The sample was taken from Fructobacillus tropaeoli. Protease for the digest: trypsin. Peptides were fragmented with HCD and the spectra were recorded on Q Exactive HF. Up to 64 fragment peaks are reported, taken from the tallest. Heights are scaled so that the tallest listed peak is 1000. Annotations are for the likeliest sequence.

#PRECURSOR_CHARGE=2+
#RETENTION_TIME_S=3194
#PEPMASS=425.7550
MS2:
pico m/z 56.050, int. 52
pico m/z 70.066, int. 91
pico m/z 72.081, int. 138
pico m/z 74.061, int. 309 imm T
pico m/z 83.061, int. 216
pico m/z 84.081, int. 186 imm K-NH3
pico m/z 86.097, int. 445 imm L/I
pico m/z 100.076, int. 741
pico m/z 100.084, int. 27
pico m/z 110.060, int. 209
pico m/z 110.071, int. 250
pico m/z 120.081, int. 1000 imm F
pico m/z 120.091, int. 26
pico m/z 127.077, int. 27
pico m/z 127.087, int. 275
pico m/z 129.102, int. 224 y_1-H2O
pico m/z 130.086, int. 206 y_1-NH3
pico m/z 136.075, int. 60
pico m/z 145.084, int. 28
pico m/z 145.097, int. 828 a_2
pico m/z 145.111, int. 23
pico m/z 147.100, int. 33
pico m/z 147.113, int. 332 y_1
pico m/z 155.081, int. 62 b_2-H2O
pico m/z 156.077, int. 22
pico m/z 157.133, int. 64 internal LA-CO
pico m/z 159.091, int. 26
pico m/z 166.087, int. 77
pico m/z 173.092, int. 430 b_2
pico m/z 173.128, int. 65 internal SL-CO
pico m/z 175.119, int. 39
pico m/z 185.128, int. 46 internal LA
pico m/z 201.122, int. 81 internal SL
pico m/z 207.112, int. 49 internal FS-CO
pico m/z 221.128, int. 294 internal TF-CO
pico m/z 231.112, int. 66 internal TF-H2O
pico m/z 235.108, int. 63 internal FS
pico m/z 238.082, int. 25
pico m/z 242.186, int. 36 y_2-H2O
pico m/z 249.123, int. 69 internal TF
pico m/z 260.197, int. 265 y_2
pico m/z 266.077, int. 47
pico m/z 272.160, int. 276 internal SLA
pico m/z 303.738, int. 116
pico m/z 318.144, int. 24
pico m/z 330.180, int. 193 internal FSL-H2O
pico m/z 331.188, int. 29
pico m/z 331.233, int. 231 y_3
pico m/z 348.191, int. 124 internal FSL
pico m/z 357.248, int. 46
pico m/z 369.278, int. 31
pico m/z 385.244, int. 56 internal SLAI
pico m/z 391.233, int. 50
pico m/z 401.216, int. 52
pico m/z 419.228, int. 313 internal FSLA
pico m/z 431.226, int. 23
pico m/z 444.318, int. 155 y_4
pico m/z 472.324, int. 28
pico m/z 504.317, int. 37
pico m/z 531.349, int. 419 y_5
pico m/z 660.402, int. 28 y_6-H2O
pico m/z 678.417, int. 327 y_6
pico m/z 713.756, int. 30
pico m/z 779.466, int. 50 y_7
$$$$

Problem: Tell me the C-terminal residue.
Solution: It is lysine (K).

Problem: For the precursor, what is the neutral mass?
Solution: 849.495 Da, found by subtracting 1.00728 from the m/z and multiplying the difference by 2.

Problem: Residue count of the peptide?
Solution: It contains 8 residues.

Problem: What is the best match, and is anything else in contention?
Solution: ATFSLAIK, high, 99%

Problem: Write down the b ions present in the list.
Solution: b2.